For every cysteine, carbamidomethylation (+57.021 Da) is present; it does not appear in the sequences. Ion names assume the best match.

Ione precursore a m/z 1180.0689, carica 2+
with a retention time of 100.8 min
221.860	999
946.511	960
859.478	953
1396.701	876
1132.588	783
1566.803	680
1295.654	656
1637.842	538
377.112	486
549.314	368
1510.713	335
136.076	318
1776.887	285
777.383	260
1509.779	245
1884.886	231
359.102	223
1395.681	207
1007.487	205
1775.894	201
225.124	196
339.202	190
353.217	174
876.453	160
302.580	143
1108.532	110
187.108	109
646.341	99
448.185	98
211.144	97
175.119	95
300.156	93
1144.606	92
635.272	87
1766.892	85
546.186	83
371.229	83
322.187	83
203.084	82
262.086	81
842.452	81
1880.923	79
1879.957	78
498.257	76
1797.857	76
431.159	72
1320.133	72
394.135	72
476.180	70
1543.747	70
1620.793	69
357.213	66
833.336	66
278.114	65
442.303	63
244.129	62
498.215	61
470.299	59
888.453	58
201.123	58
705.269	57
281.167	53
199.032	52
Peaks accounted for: 136.08: immonium Y, 175.12: y1, 203.08: b2, 278.11: int YN, 322.19: y2, 549.31: y4, 705.27: b7-NH3, 842.45: y7-NH3, 859.48: y7, 946.51: y8, 1132.59: y9, 1295.65: y10, 1396.70: y11, 1509.78: y12, 1566.80: y13, 1637.84: y14, 1879.96: y17
Best candidate: AMYNGGQAGLTYWSPNVNIFR [0.99]
Error: +0.7 ppm | Source protein: Beta-D-xylosidase 1 (KK1_031084, A0A151RXL7) | Location: 144-164 | Taxon: Cajanus cajan

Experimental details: Sample source (organism): Cajanus cajan. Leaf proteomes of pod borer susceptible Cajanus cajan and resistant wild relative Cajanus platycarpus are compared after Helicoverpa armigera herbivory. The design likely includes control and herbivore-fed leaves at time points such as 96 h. The protein sample was treated with trypsin for digestion. Note that the instrument was Q Exactive HF.